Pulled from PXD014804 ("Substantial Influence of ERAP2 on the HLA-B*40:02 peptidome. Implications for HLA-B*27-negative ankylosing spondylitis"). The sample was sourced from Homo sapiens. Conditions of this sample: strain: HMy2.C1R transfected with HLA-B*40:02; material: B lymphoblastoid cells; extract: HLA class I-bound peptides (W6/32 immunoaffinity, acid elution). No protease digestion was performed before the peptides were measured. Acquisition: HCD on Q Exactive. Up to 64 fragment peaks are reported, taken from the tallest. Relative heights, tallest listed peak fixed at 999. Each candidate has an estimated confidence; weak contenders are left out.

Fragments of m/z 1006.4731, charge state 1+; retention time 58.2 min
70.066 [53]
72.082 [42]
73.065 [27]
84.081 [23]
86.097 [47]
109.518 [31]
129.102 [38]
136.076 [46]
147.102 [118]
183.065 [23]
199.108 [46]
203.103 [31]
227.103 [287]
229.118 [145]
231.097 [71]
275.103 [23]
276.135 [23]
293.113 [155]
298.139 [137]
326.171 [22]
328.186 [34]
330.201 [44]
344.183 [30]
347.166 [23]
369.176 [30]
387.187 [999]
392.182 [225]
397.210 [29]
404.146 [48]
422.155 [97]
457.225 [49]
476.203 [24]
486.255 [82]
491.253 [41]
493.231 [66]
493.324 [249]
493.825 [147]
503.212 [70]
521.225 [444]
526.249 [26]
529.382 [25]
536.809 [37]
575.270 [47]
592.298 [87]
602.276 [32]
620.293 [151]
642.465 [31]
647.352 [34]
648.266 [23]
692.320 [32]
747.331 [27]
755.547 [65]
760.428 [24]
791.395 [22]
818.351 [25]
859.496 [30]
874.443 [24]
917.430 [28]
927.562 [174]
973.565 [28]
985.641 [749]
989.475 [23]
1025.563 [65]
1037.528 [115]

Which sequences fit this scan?
  VEYEVPEAA (99%)

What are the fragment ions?
70.066 → imm. P
72.082 → imm. V
136.076 → imm. Y
229.118 → b2
298.139 → internal PEA
326.171 → internal EVP
369.176 → y4-H2O
387.187 → y4
392.182 → b3
397.210 → internal VPEA
404.146 → internal EYE-H2O
422.155 → internal EYE
486.255 → y5
493.231 → a4
503.212 → b4-H2O
521.225 → b4
592.298 → a5
602.276 → b5-H2O
620.293 → b5
917.430 → b8

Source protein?
Poly(U)-binding-splicing factor PUF60 (PUF60, Q9UHX1), residues 175 to 183.